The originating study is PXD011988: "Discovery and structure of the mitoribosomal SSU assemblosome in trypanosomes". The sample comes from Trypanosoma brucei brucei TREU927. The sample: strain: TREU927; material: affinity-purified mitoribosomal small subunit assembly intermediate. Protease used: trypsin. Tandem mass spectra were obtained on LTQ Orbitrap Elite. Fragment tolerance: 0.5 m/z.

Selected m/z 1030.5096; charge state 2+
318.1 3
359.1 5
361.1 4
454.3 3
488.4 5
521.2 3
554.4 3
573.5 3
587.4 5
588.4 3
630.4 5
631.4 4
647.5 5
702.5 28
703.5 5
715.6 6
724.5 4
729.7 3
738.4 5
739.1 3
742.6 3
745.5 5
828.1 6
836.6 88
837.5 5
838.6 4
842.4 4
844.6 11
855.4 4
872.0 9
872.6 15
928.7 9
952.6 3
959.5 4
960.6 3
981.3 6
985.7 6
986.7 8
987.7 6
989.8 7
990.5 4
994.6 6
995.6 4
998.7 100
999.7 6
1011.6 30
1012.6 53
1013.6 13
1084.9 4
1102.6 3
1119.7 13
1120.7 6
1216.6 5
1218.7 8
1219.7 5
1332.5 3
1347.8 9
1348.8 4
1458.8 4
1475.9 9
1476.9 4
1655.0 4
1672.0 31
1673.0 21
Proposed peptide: GM[+15.9949]LAPVQEVC[+57.0215]DEKVEALR
Probability correct: 99%
Modified residues: oxidation on M2 and carbamidomethylation on C10
Molecular formula: C86H146N24O30S2
Theoretical neutral mass: 2059.0078 Da
Mass error: -1.5 ppm
Matched intensity: 41%
Cleavages seen: 12 of 17
Protein match: Uncharacterized protein (Tb10.70.7650, Q38CI0)
Location: 335-352
Observed mass: 2059.005 Da
Order not fixed by the main ion series: G1-M2, P5-V6, E15-R18
Labelled peaks: 488.4: y4, 587.4: y5, 715.6: y6, 844.6: y7, 959.5: y8, 1119.7: y9, 1218.7: y10, 1347.8: y11, 1475.9: y12, 1672.0: y14, 836.6: y14 2+, 872.0: y15 2+, 928.7: y16 2+, 318.1: b3, 1216.6: b11, 1102.6: y9-NH3, 1458.8: y12-NH3, 1655.0: y14-NH3, 960.6: y8 isotope, 1120.7: y9 isotope, 1219.7: y10 isotope, 1348.8: y11 isotope, 1476.9: y12 isotope, 1673.0: y14 isotope